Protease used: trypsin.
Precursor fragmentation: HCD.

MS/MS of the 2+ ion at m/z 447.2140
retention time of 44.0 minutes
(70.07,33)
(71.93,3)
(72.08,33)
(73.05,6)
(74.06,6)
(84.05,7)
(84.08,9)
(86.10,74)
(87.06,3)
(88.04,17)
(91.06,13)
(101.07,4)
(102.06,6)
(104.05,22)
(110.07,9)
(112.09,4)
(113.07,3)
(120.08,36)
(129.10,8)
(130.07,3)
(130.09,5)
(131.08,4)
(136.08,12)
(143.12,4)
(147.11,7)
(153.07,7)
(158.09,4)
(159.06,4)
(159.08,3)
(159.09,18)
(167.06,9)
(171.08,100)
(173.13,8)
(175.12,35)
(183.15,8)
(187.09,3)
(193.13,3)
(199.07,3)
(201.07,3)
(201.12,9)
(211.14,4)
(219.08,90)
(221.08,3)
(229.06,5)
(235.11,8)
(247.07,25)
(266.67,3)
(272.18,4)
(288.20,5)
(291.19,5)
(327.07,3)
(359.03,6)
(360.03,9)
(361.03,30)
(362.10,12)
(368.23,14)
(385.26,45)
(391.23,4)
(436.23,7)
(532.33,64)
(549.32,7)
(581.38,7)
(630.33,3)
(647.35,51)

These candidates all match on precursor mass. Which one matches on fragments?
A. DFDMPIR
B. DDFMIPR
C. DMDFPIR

Answer: C
Count the b and y ions that match: 3 for A, 3 for B and 8 for C.

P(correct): 0.99
Peak annotations:
70.07  imm(P)
86.10  imm(L/I)
88.04  a(1)
104.05  imm(M)
112.09  imm(R-17)
120.08  imm(F)
158.09  y(1)-17
175.12  y(1)
183.15  PI-28 internal
211.14  PI internal
219.08  a(2)
229.06  b(2)-18
247.07  b(2)
266.67  y(4)^2+
288.20  y(2)
362.10  b(3)
368.23  y(3)-17
385.26  y(3)
532.33  y(4)
647.35  y(5)